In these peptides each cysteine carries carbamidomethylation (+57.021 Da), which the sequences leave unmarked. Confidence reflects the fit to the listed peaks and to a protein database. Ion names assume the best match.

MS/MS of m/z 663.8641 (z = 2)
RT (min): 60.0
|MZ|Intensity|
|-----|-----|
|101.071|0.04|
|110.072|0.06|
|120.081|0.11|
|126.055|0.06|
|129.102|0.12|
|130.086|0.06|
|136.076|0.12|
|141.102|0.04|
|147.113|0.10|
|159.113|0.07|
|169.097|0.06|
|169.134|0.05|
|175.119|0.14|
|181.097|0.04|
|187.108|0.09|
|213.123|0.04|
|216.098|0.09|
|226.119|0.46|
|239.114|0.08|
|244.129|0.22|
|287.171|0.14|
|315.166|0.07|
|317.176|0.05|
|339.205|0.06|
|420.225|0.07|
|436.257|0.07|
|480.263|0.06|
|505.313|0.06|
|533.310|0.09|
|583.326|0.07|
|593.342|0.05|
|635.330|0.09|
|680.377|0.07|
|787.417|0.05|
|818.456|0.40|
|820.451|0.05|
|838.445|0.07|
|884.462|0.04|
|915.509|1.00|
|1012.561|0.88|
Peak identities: y1 at 147.11, y3 at 480.26, y4 at 593.34, y6 at 818.46, y7 at 915.51, y8 at 1012.56, b2 at 187.11, b3 at 244.13, b4 at 315.17, y1-H2O at 129.10, y1-NH3 at 130.09, b2-H2O at 169.10, b3-H2O at 226.12, a2 at 159.11, a4 at 287.17, internal-SGA at 216.10, internal-PQI at 339.21, internal-PPPQ at 420.23, internal-PPQI at 436.26, internal-PPPQI at 533.31, internal-PPQIF at 583.33, internal-PPPQIF at 680.38, immonium Q at 101.07, immonium F at 120.08
Peptide call: VSGAPPPQIFWK
Probability correct: 99%
PTMs: none
Chemical formula: C65H95N15O15
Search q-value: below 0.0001
Residues the ladder does not order: V1-S2, P7-Q8, F10-W11

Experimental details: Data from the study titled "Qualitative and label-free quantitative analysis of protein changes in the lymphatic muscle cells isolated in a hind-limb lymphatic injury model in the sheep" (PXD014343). The sample analysed here came from Ovis aries. Experimental condition: material: primary lymphatic muscle cells (cultured); medium: DMEM high glucose with 10% fetal bovine serum; pooling: cells pooled from three sheep by leg of origin. The proteins were cleaved with trypsin. MS used: Q Exactive.